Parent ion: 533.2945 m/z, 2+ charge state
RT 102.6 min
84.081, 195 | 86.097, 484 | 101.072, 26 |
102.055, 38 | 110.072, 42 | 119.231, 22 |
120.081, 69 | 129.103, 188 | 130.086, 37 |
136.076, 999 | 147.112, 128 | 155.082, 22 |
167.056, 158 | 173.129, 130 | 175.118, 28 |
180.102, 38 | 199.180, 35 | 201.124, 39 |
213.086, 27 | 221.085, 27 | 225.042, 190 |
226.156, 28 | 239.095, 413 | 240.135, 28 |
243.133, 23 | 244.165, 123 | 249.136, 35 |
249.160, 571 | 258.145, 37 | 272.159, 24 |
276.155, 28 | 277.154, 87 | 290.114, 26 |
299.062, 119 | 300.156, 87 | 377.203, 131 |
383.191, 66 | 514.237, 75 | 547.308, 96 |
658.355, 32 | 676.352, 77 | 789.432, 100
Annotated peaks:
84.081,Imm-K-NH3
86.097,Imm-L/I
102.055,Imm-E
129.103,y1-H2O
130.086,y1-NH3
136.076,Imm-Y
147.112,y1
243.133,internal-IE
249.160,a2
258.145,y2-H2O
272.159,internal-GLT
276.155,y2
277.154,b2
300.156,internal-IEG
377.203,y3
547.308,y5
676.352,y6
789.432,y7
Top candidate: YIIEGLTEK - confident, 99%
Modifications: none
Molecular formula: C49H80N10O16
Calculated mass: 1064.5754 Da
Explained intensity: 65%
Source protein: Integrator complex subunit 10 (INTS10, Q9NVR2)
Location: 240-248
Protein's organism: Homo sapiens
Neutral mass: 1064.574 Da

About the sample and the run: The material is from Homo sapiens. The sample: material: nuclear extract of leukemia cells; treatment: anti-BRD4 pull-down; extract: BRD4 immunopurification, on-bead digest. Digestion enzyme: trypsin. Instrument: Q Exactive, HCD.